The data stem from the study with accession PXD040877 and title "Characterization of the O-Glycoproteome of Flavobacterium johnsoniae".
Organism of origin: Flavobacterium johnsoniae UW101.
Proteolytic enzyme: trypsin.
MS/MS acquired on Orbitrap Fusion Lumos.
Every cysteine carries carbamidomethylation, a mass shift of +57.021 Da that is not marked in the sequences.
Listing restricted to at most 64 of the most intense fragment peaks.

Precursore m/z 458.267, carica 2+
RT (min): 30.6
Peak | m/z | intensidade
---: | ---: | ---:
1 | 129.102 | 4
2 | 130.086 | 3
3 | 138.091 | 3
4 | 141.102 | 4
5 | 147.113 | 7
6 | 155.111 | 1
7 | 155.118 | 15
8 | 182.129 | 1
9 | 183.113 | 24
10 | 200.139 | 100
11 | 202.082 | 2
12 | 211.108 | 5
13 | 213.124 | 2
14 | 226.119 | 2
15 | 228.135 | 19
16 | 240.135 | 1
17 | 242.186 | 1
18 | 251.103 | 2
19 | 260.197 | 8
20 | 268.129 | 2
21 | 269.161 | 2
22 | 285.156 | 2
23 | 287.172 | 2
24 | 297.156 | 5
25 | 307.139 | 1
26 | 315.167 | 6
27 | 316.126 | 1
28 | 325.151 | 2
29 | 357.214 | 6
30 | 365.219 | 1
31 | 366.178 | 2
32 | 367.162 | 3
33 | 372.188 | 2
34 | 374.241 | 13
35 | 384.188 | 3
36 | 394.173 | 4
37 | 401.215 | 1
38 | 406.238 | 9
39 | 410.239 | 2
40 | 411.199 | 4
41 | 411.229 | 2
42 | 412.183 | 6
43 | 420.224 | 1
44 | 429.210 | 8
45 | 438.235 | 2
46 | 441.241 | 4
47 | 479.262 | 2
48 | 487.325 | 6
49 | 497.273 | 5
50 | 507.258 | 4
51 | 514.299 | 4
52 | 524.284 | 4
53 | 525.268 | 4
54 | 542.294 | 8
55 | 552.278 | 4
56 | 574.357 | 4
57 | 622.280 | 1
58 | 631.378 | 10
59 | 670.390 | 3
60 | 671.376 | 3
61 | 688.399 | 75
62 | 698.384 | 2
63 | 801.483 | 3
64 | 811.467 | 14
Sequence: NLGGSLNIK - very high
Modified residues: none
Molecular formula: C39H70N12O13
Matched intensity: 72%
Bonds covered: 8 of 8
From protein: cellulase (Fjoh_1022, A5FL64)
Precursor neutral mass: 914.519 Da
Specificity: one end was not made by the enzyme
Order not fixed by the main ion series: none
Marked peaks:
  147.113 y1
  260.197 y2
  374.241 y3
  487.325 y4
  574.357 y5
  631.378 y6
  688.399 y7
  801.483 y8
  228.135 b2
  285.156 b3
  429.210 b5
  542.294 b6
  129.102 y1-H2O
  130.086 y1-NH3
  242.186 y2-H2O
  357.214 y3-NH3
  670.390 y7-H2O
  671.376 y7-NH3
  211.108 b2-NH3
  268.129 b3-NH3
  325.151 b4-NH3
  411.199 b5-H2O
  412.183 b5-NH3
  524.284 b6-H2O
  525.268 b6-NH3
  200.139 a2
  401.215 a5
  514.299 a6
  202.082 int(GGS)
  297.156 int(SLN-H2O)
  315.167 int(SLN)
  372.188 int(GSLN)